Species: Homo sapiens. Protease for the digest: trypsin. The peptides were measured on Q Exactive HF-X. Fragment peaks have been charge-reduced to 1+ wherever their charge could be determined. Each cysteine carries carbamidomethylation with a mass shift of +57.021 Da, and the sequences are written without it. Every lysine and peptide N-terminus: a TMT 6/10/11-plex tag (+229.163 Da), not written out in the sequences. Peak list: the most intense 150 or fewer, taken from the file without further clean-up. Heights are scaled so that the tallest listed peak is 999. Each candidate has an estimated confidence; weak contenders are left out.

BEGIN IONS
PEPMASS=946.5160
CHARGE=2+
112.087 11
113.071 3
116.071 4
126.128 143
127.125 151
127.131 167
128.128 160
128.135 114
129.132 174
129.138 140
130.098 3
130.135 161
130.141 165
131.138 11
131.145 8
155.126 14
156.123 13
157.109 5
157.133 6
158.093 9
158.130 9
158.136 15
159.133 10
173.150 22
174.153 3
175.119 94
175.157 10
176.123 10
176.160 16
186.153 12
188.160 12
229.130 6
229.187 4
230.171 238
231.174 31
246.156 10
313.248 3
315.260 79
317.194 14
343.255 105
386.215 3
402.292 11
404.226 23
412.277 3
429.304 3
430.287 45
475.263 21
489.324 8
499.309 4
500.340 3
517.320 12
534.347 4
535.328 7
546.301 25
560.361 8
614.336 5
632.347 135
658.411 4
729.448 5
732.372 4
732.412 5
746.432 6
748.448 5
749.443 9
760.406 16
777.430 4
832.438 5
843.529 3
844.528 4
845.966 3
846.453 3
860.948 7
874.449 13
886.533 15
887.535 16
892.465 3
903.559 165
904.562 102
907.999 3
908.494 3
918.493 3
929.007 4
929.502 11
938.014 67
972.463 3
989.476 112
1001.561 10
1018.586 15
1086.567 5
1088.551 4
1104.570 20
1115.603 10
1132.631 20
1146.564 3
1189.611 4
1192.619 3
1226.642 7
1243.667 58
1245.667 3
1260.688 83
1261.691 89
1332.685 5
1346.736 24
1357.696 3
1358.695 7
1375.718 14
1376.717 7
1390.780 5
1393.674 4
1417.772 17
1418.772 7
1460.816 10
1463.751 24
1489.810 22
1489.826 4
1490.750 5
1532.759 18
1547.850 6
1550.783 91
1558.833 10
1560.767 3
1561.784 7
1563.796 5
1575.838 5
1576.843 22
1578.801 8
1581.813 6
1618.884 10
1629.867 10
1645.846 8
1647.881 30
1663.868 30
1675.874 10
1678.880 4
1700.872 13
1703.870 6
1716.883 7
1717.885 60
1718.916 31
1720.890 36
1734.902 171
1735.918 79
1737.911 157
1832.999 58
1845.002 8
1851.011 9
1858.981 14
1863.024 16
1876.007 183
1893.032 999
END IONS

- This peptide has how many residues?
  14 amino acid residues.

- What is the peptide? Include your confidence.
  LSSDQNDKAASAAR
ID confidence: very high, 99%

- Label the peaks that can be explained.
  112.09: imm(R-NH3) | 126.13: reporter ion | 127.13: reporter ion | 127.13: reporter ion | 128.13: reporter ion | 128.14: reporter ion | 129.13: reporter ion | 129.14: reporter ion | 130.14: reporter ion | 130.14: reporter ion | 131.14: reporter ion | 131.15: reporter ion | 157.11: y1-H2O+ | 158.09: y1-NH3+ | 175.12: y1+ | 176.12: y1+ 13C | 229.13: y2-NH3+ | 230.17: whole tag | 231.17: whole tag 13C | 246.16: y2+ | 315.26: a1+ | 317.19: y3+ | 343.26: b1+ | 386.22: y4-H2O+ | 402.29: a2+ | 404.23: y4+ | 412.28: b2-H2O+ | 430.29: b2+ | 475.26: y5+ | 489.32: a3+ | 499.31: b3-H2O+ | 500.34: int. KAA | 517.32: b3+ | 546.30: y6+ | 614.34: b4-H2O+ | 632.35: b4+ | 732.41: a5+ | 760.41: b5+ | 846.45: a6+ | 874.45: b6+ | 886.53: y7-NH3+ | 887.54: y7-NH3+ 13C | 903.56: y7+ | 904.56: y7+ 13C | 989.48: b7+ | 1001.56: y8-NH3+ | 1018.59: y8+ | 1115.60: y9-NH3+ | 1132.63: y9+ | 1243.67: y10-NH3+ | 1260.69: y10+ | 1261.69: y10+ 13C | 1346.74: b8+ | 1357.70: y11-H2O+ | 1358.70: y11-NH3+ | 1375.72: y11+ | 1376.72: y11+ 13C | 1417.77: b9+ | 1418.77: b9+ 13C | 1532.76: y13-NH3+ | 1547.85: a11+ | 1575.84: b11+

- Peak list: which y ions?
  y1, y2, y3, y4, y5, y6, y7, y8, y9, y10 and y11.